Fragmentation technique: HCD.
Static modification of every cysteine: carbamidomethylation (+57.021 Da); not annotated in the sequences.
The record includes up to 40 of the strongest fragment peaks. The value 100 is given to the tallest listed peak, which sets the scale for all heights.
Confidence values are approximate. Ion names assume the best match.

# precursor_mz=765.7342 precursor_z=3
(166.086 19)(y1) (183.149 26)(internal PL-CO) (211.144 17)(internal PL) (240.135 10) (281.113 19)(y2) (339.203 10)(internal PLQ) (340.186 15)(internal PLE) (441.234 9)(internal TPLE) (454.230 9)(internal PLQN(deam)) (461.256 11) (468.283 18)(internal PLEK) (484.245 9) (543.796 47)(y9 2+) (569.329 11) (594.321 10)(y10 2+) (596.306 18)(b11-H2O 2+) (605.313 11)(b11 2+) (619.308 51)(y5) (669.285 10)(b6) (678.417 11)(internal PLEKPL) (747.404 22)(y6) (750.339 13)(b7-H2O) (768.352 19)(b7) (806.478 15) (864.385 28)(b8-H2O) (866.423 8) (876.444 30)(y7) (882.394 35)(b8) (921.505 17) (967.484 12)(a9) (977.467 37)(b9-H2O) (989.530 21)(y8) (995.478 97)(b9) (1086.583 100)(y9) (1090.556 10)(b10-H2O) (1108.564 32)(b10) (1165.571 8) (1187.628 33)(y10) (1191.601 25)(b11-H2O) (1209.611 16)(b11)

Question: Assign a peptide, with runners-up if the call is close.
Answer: ESVTDHVNLITPLEKPLQN(deam)F (98%)